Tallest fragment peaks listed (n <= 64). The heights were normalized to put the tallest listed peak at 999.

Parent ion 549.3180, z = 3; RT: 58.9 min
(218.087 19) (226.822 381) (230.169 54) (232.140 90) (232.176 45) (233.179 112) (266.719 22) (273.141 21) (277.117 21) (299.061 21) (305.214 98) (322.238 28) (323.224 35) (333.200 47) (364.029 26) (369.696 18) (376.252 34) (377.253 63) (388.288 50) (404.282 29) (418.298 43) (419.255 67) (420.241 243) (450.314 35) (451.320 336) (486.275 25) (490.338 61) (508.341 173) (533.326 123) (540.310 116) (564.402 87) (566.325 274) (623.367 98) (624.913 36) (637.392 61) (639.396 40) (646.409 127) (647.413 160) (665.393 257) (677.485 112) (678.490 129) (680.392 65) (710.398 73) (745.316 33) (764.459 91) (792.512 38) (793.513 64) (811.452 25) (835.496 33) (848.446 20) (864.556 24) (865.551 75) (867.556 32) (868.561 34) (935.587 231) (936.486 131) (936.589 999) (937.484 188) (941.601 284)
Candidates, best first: {"(+304.21)-NFVVATSDGK(+304.21)": "near certain"}
PTMs: a TMTpro tag on the N-terminus and a TMTpro tag on K10
Chemical formula: C61[13C]14H122N14[15N]4O22
Calculated monoisotopic mass: 1644.9332 Da
Precursor mass error: -0.6 ppm
Cleavages seen: 9 of 9
Protein match: Putative serine/threonine protein kinase (Bd2869, Q6MJB2)
Observed mass: 1644.932 Da
Fragment matches:
305.214 intact tag
419.255 b1
451.320 y1
508.341 y2
566.325 b2
623.367 y3
637.392 a3
665.393 b3
710.398 y4
764.459 b4
811.452 y5
835.496 b5

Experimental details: The biological source of the sample is Bdellovibrio bacteriovorus HD100. Experimental condition: strain: HD100 and K-12 MG1655; material: cell pellet; genotype: wild type; medium: Ca/HEPES buffer. The peptides come from proteins digested with trypsin. Data were collected on Orbitrap Fusion Lumos.